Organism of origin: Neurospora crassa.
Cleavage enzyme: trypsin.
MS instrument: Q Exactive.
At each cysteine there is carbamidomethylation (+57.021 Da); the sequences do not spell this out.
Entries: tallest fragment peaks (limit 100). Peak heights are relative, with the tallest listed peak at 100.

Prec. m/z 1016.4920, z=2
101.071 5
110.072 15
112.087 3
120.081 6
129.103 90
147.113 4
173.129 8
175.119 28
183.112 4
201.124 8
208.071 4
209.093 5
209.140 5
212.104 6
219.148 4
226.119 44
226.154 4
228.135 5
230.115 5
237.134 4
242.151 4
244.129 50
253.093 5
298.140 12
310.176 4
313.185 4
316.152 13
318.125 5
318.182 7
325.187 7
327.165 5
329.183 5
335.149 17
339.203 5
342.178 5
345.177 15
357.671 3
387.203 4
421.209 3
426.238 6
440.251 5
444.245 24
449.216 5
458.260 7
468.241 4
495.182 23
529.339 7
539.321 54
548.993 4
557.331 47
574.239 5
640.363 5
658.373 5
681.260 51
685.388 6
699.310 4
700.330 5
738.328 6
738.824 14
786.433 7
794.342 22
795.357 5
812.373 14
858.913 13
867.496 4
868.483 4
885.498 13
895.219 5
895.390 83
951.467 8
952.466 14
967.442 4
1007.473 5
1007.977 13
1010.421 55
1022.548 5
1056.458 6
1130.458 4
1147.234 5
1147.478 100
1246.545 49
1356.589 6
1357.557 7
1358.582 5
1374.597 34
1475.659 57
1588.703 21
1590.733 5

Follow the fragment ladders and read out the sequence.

The precursor, m/z 1016.4920 with charge state 2+, has neutral mass 2030.969 Da.

With water plus a proton (19.018) as the starting point, the y ladder from the C-terminus reads:
y1 175.119: +156.101 = R
y2 335.149: +160.030 = C(+57.02)
y3 495.182: +160.033 = C(+57.02)
y4 681.260: +186.078 = W
y5 794.342: +113.082 = L/I
y6 895.390: +101.048 = T
y7 1010.421: +115.031 = D
y8 1147.478: +137.057 = H
y9 1246.545: +99.067 = V
y10 1374.597: +128.052 = Q
y11 1475.659: +101.062 = T
Difference between MH+ and the last y ion: 556.32 = a stretch that the mass alone does not identify

b-ion ladder, read starting at the N-terminus, from a single proton (1.007):
b2 201.124: +200.117 = a gap consistent with L/I + S, or T + V
b3 316.152: +115.028 = D
b4 444.245: +128.093 = K
b5 557.331: +113.086 = L/I
b6 658.373: +101.042 = T
b7 786.433: +128.060 = Q
b8 885.498: +99.065 = V
b9 1022.548: +137.050 = H

Result: [gap 200.117]DKLTQVHDTLWCCR, incomplete where a mass is shown. Mass does not tell L from I, so L stands for either.

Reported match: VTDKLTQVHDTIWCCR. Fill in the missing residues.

VT accounts for the 200.117 gap (calc. 200.116).
Calculated mass 2030.967 Da; observed 2030.969 Da.

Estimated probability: 0.99
Peak identities: {"y1 +R": 175.119, "y2 +C": 335.149, "y3 +C": 495.182, "y4 +W": 681.260, "y5 +I": 794.342, "y6 +T": 895.390, "y7 +D": 1010.421, "y8 +H": 1147.478, "y8²⁺": 574.239, "y9 +V": 1246.545, "y10 +Q": 1374.597, "y11 +T": 1475.659, "y11²⁺": 738.328, "y13²⁺ +KL": 858.913, "b2 +VT": 201.124, "b3 +D": 316.152, "b4 +K": 444.245, "b5 +L": 557.331, "b6 +T": 658.373, "b7 +Q": 786.433, "b8 +V": 885.498, "b9 +H": 1022.548, "y2-NH3": 318.125, "y8-NH3": 1130.458, "y10-H2O": 1356.589, "y10-NH3": 1357.557, "b2-H2O": 183.112, "b3-H2O": 298.140, "b4-H2O": 426.238, "b5-H2O": 539.321, "b6-H2O": 640.363, "b8-H2O": 867.496, "b8-NH3": 868.483, "a2": 173.129, "precursor-H2O²⁺": 1007.473, "precursor-NH3²⁺": 1007.977, "int VH-CO": 209.140, "int TQ-H2O": 212.104, "int QV": 228.135, "int TQ": 230.115, "int VH": 237.134, "int DK": 244.129, "int HD": 253.093, "int TDK-H2O": 327.165, "int TQV": 329.183, "int TDK": 345.177, "int TDKL": 458.260, "imm(Q)": 101.071, "imm(H)": 110.072, "imm(R-NH3)": 112.087}